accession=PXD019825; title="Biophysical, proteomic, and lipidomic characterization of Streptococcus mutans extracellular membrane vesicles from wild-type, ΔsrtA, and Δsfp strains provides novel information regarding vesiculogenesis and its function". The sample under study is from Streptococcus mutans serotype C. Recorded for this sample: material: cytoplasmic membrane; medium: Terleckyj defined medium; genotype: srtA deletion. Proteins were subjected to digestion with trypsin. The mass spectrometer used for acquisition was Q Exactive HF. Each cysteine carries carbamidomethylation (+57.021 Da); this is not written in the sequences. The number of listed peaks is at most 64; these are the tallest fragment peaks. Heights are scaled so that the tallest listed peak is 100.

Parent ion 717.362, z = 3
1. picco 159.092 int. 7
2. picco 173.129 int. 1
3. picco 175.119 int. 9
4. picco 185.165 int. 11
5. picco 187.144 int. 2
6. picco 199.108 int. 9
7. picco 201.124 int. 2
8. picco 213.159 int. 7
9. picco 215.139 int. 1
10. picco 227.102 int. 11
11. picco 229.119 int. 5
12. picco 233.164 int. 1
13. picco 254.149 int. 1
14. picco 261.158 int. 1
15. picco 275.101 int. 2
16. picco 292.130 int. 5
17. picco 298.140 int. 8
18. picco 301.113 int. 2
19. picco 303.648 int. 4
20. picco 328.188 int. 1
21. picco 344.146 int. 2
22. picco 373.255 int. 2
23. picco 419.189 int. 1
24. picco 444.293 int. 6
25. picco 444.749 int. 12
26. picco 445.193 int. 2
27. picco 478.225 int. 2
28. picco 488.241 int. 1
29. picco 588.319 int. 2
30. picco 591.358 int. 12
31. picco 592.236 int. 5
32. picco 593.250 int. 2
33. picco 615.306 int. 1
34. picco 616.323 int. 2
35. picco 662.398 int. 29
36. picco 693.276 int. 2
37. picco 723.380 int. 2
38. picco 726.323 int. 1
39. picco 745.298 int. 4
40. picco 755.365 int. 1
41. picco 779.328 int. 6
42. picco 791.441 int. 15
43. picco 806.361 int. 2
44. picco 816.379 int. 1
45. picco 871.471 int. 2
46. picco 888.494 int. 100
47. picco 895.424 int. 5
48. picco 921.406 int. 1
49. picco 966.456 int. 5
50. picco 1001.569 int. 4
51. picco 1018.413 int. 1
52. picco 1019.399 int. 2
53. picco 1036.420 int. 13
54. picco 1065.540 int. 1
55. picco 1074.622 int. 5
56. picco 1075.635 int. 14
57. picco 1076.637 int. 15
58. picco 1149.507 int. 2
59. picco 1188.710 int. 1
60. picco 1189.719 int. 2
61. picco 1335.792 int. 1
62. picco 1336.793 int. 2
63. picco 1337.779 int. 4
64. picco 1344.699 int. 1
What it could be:
* YQNGETLDDLLPEAFAVVR (confidence 0.99)
Modified residues: none
Monoisotopic mass: 2149.0691 Da
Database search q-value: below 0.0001
Matched peaks:
175.119 → y1 +R
373.255 → y3 +VV
444.293 → y4 +A
591.358 → y5 +F
662.398 → y6 +A
791.441 → y7 +E
888.494 → y8 +P
444.749 → y8^2+
1001.569 → y9 +L
1344.699 → y12 +DDL
292.130 → b2 +YQ
592.236 → b5 +NGE
693.276 → b6 +T
806.361 → b7 +L
921.406 → b8 +D
1036.420 → b9 +D
1149.507 → b10 +L
871.471 → y8-NH3
275.101 → b2-NH3
1018.413 → b9-H2O
1019.399 → b9-NH3
187.144 → TL-CO internal
199.108 → PE-CO internal
201.124 → LD-CO internal
215.139 → TL internal
227.102 → PE internal
229.119 → LD internal
298.140 → PEA internal
301.113 → NGE internal
344.146 → LDD internal
419.189 → EAFA internal
445.193 → TLDD internal